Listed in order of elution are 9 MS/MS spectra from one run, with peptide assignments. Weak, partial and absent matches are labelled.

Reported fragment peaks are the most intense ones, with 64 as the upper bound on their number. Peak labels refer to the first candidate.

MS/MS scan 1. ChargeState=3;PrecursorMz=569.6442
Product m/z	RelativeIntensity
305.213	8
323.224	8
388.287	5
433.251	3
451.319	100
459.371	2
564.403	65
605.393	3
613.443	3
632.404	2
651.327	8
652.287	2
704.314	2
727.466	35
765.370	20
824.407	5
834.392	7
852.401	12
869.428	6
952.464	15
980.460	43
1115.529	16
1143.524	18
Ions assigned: 305.213 [intact tag]; 433.251 [b3]; 451.319 [y1]; 564.403 [y2]; 651.327 [b5]; 727.466 [y3]; 765.370 [b6]; 824.407 [a7]; 834.392 [b7-H2O]; 852.401 [b7]; 952.464 [a8]; 980.460 [b8]; 1115.529 [a9]; 1143.524 [b9]
Proposed peptide: LYRSMNSQYLK(+304.21) (prob. 0.99)
Protein match: Lysosomal protective protein (CTSA, P10619)

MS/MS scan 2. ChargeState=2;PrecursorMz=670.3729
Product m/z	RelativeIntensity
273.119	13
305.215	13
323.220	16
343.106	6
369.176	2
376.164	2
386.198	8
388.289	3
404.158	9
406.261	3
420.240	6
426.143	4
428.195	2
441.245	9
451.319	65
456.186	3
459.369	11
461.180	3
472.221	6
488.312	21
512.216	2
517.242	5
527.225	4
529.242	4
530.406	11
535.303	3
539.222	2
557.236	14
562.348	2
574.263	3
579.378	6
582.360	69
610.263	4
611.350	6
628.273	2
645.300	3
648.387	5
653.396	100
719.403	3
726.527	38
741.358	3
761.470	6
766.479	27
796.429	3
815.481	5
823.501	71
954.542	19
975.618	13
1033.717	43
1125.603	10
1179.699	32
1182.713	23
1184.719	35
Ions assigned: 273.119 [internal TGN]; 305.215 [intact tag]; 369.176 [b4-NH3]; 386.198 [b4]; 404.158 [internal TGNM]; 451.319 [y1]; 517.242 [b5]; 557.236 [b6-NH3]; 574.263 [b6]; 582.360 [y2]; 653.396 [y3]; 741.358 [b8-NH3]; 766.479 [y4]; 823.501 [y5]; 954.542 [y6]; 1125.603 [y8]
Proposed peptide: ITGNMGLAMK(+304.21) (prob. 0.99)
Protein match: Sterol carrier protein 2 (SCP2, P22307)

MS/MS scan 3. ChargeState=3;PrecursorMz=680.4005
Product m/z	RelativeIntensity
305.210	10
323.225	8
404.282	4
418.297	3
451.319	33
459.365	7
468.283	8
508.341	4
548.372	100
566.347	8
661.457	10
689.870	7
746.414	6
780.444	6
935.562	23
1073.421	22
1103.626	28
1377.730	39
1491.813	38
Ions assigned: 404.282 [b1]; 451.319 [y1]; 468.283 [b5²⁺]; 548.372 [y2]; 661.457 [y3]; 935.562 [b5]; 1103.626 [y7]; 1377.730 [b9]
Proposed peptide: (+304.21)-VRIFDSPEELPK(+304.21) isolated at M+1 (prob. 0.90)
Protein match: Nuclear pore complex protein Nup214 (NUP214, P35658)

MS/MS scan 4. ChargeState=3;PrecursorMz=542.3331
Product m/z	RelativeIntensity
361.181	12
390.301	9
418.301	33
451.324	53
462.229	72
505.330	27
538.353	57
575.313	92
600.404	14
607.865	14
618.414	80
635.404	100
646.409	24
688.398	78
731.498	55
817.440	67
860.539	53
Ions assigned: 390.301 [a1]; 418.301 [b1]; 451.324 [y1]; 505.330 [b2]; 538.353 [y2]; 600.404 [b3-H2O]; 618.414 [b3]; 635.404 [y3]; 731.498 [b4]; 860.539 [b5]
Proposed peptide: (+304.21)-ISILEEPSK(+304.21) isolated at M+1 (prob. 0.99)
Protein match: SPATS2-like protein (SPATS2L, Q9NUQ6)

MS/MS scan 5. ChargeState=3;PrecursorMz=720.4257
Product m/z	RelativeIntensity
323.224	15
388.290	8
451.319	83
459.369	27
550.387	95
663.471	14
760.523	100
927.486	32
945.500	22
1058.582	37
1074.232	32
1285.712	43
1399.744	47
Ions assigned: 451.319 [y1]; 550.387 [y2]; 663.471 [y3]; 760.523 [y4]; 927.486 [b9-H2O]; 945.500 [b9]; 1058.582 [b10]; 1285.712 [b12]; 1399.744 [b13]
Proposed peptide: RESVLTATSILNNPIVK(+304.21) (prob. 0.90)
Protein match: DBIRD complex subunit ZNF326 (ZNF326, Q5BKZ1)

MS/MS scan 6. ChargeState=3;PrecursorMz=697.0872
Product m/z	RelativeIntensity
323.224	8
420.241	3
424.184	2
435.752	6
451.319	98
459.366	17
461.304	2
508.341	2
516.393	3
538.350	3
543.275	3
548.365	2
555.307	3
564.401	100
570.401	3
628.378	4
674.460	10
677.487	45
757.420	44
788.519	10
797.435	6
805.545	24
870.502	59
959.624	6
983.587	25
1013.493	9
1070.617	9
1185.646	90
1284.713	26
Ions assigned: 435.752 [b8²⁺]; 451.319 [y1]; 564.401 [y2]; 628.378 [b6]; 677.487 [y3]; 757.420 [b7]; 788.519 [y4-NH3]; 805.545 [y4]; 870.502 [b8]; 983.587 [b9]; 1070.617 [b10]; 1185.646 [b11]; 1284.713 [b12]
Proposed peptide: ISRGTIEILSDVQLIK(+304.21) (prob. 0.99)

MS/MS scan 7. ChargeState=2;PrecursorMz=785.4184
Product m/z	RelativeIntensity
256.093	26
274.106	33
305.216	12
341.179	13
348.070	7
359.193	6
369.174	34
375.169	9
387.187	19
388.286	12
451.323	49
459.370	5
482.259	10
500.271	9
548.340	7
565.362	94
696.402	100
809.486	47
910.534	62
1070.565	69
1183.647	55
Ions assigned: 256.093 [b3-H2O]; 274.106 [b3]; 305.216 [intact tag]; 359.193 [a4]; 369.174 [b4-H2O]; 375.169 [internal LC(+57.02)T]; 387.187 [b4]; 451.323 [y1]; 482.259 [b5-H2O]; 500.271 [b5]; 548.340 [y2-NH3]; 565.362 [y2]; 696.402 [y3]; 809.486 [y4]; 910.534 [y5]; 1070.565 [y6]; 1183.647 [y7]
Proposed peptide: DGTILC(+57.02)TLMNK(+304.21) (prob. 0.99)
Protein match: Calponin-2 (CNN2, Q99439)

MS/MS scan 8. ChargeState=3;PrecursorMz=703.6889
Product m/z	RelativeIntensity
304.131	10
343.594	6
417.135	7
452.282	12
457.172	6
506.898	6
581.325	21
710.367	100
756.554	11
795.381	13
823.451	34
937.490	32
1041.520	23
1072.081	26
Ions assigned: 452.282 [b1]; 581.325 [b2]; 710.367 [b3]; 823.451 [y4]
Proposed peptide: (+304.21)-FEEM(+15.99)NAELEENK(+304.21) isolated at M+2 (prob. 0.70)

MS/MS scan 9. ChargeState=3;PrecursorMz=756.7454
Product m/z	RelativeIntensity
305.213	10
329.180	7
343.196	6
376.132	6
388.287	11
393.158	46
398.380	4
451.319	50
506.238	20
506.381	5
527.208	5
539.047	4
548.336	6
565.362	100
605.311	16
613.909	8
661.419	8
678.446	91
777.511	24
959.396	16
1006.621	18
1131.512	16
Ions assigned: 305.213 [intact tag]; 329.180 [internal TQV]; 343.196 [internal ITQ]; 376.132 [b3-NH3]; 393.158 [b3]; 451.319 [y1]; 506.238 [b4]; 548.336 [y2-NH3]; 565.362 [y2]; 605.311 [b5]; 661.419 [y3-NH3]; 678.446 [y3]; 777.511 [y4]; 1006.621 [y6]; 1131.512 [b11-H2O]
Proposed peptide: NMFLVGEGDSVITQVLNK(+304.21) (prob. 0.90)
Protein match: PC4 and SFRS1-interacting protein (PSIP1, O75475)

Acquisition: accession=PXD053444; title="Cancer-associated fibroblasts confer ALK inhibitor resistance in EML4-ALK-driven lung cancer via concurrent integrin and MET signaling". Source organism: Homo sapiens. The study asks how cancer-associated fibroblasts make EML4-ALK-driven non-small cell lung cancer cells resistant to ALK kinase inhibitors. Cell-type-specific labelling with amino acid precursors (CTAP) was combined with TMTpro 16-plex expression proteomics to compare cancer cells in monoculture and in coculture with fibroblasts, treated with vehicle (DMSO) or an ALK inhibitor, with 4 replicates each. All runs here are high-pH fractions of one multiplexed pool. Experimental condition: run type: fraction series; extract: whole proteome (no phospho-enrichment); tmt channels: vehicle (DMSO) or ALK inhibitor (AL1), monoculture or coculture with fibroblasts, 4 replicates each; fraction: 17. The digesting enzyme was trypsin. The instrument in this experiment was Q Exactive.